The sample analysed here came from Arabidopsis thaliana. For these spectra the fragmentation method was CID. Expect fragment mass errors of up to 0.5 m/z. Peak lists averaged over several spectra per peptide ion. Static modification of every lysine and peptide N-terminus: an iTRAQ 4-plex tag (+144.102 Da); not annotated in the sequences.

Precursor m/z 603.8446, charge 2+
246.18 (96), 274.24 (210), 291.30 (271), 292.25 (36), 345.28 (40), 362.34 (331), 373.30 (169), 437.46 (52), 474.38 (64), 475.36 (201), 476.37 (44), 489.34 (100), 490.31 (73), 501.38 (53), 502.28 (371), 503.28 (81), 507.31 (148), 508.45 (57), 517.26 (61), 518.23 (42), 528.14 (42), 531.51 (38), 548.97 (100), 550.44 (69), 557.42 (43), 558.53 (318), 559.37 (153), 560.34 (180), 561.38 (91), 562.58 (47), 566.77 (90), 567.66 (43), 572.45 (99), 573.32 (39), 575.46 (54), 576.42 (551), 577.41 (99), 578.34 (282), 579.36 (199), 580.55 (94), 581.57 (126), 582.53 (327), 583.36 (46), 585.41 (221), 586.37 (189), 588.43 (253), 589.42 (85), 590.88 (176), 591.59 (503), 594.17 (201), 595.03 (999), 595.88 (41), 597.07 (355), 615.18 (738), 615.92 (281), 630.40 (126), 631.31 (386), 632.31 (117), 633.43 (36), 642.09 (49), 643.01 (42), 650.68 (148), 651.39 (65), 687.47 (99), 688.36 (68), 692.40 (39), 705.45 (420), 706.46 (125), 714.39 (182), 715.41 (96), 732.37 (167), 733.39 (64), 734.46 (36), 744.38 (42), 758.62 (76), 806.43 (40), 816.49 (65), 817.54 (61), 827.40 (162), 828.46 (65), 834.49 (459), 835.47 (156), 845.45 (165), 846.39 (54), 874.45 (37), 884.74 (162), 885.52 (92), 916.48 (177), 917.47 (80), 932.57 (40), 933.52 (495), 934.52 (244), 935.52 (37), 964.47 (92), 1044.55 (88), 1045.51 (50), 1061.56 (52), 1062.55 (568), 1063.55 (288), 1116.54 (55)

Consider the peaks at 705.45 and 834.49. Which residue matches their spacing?
The separation is 129.04, consistent with glutamate (E) at residue mass 129.04.

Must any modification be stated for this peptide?
No reportable modification.

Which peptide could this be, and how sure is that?
EVEETLAK - 99%

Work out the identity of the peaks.
a1 at 246.18, b1 or y1-NH3 at 274.24, y1 at 291.30, y2 at 362.34, b2 at 373.30, a3 at 474.38, y3 at 475.36, y3 isotope at 476.37, b3 at 502.28, b3 isotope at 503.28, y4 at 576.42, y4 isotope at 577.41, prec-H2O^2 at 595.03, b4 at 631.31, b4 isotope at 632.31, y5-H2O at 687.47, y5 at 705.45, y5 isotope at 706.46, b5-H2O at 714.39, b5-H2O isotope at 715.41, b5 at 732.37, b5 isotope at 733.39, y6-H2O at 816.49, b6-H2O at 827.40, b6-H2O isotope at 828.46, y6 at 834.49, y6 isotope at 835.47, b6 at 845.45, b6 isotope at 846.39, b7 at 916.48, b7 isotope at 917.47, y7 at 933.52, y7 isotope at 934.52

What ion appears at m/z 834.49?
Peak at m/z 834.49, assigned y6: the last 6 residues (EETLAK), charge 1+.

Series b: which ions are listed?
b2, b3, b4, b5, b6 and b7.

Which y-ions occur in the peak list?
y1, y2, y3, y4, y5, y6 and y7.